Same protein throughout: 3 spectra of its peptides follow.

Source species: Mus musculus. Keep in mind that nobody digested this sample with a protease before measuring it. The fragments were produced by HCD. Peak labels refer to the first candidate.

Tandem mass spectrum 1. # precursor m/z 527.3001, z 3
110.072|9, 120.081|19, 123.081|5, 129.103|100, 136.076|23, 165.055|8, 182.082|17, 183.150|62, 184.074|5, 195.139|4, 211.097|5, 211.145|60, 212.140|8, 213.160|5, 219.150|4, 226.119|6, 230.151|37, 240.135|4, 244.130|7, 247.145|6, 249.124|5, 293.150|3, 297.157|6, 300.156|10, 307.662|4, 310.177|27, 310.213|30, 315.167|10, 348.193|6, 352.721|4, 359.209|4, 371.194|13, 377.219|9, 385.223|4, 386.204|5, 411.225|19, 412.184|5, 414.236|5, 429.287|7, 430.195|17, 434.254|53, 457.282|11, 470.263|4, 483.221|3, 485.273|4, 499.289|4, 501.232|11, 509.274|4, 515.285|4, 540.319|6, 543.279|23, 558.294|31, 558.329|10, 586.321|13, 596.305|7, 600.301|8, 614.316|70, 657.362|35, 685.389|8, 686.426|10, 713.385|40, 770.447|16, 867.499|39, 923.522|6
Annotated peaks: b6 at 614.316, int. PL-CO at 183.150, int. PL at 211.145, y7²⁺ at 434.254, b7 at 713.385, y7 at 867.499, int. TK at 230.151, y5 at 657.362, y4 at 558.294, int. VPL at 310.213, y2 at 310.177, immonium Y at 136.076, b5 at 543.279, immonium F at 120.081, y3 at 411.225, b4 at 430.195, y1 at 182.082, y6 at 770.447, a6 at 586.321, int. ADIA at 371.194, int. PLVF at 457.282, b3 at 315.167, int. PLVFT at 558.329, int. PLVFTK at 686.426, int. ADI at 300.156, int. FTK at 377.219, int. TK-H2O at 212.140, a7 at 685.389, b6-H2O at 596.305, b2 at 244.130, int. VF at 247.145, b9 at 923.522, b2-H2O at 226.119, b7-H2O²⁺ at 348.193, b3-H2O at 297.157, int. FT at 249.124, b4-H2O at 412.184, int. LV at 213.160, int. VF-CO at 219.150, int. FTK-H2O at 359.209, b6²⁺ at 307.662, a5 at 515.285, y2-NH3 at 293.150
Best candidate: DKADIAVPLVFTKY
Match confidence: almost certain, 99%
Close rivals: none in contention

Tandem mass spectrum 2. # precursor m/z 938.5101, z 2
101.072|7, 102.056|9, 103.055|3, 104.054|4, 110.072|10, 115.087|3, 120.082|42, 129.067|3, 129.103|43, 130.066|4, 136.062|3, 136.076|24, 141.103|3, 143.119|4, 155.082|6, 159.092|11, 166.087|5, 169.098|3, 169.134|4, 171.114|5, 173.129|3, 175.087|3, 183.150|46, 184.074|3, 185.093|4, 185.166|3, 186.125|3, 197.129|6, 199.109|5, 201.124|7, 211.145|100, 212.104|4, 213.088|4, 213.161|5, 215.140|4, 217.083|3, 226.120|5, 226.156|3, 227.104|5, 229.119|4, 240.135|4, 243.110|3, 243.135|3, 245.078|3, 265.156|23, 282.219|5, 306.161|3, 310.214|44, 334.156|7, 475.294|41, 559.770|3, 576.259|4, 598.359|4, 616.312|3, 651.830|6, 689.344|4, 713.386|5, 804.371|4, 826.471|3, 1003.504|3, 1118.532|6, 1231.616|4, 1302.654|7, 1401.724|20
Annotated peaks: int. VPL at 310.214, immonium F at 120.082, y4 at 475.294, y2 at 265.156, b12 at 1401.724, immonium W at 159.092, b11 at 1302.654, immonium Q at 101.072, b2 at 334.156, b9 at 1118.532, b11²⁺ at 651.830, y1 at 166.087, b6 at 804.371, b10 at 1231.616, b4 at 576.259, b5 at 689.344, a2 at 306.161, b10²⁺ at 616.312, b8 at 1003.504, b9²⁺ at 559.770
Best candidate: FWNQLDKADIAVPLVF
Match confidence: almost certain, 99%
Close rivals: none in contention

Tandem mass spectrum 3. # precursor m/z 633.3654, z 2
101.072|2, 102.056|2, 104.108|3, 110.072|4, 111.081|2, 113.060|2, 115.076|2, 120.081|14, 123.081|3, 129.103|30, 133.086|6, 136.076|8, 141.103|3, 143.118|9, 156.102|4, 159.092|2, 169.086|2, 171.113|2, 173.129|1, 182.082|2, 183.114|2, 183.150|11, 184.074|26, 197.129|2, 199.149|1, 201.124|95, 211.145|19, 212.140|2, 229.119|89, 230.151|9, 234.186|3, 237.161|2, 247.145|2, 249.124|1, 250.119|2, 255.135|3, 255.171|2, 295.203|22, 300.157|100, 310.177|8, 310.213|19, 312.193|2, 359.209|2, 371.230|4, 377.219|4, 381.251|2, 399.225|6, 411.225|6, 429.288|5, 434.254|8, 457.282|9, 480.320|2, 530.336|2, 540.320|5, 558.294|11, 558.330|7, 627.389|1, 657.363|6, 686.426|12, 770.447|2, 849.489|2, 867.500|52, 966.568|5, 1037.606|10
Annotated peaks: b3 at 300.157, a2 at 201.124, b2 at 229.119, y7 at 867.500, int. PL at 211.145, int. VPL at 310.213, immonium F at 120.081, int. PLVFTK at 686.426, y4 at 558.294, int. PL-CO at 183.150, y9 at 1037.606, int. PLVF at 457.282, int. TK at 230.151, int. AV-CO at 143.118, y2 at 310.177, immonium Y at 136.076, y7²⁺ at 434.254, int. PLVFT at 558.330, b4 at 399.225, y3 at 411.225, y5 at 657.363, y8 at 966.568, int. FTK at 377.219, a4 at 371.230, y1 at 182.082, int. AV at 171.113, int. TK-H2O at 212.140, y7-H2O at 849.489, int. IAVP at 381.251, y6 at 770.447, int. FTK-H2O at 359.209, int. VF at 247.145, int. VP at 197.129, int. FT at 249.124
Best candidate: DIAVPLVFTKY
Match confidence: almost certain, 99%
Close rivals: none in contention

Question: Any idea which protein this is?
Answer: Microtubule-associated protein 6 (Map6, Q7TSJ2).

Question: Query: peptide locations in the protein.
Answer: FWNQLDKADIAVPLVF (15-30), DKADIAVPLVFTKY (20-33), DIAVPLVFTKY (23-33).

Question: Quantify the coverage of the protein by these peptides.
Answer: They account for 19 of the protein's 906 residues (2%).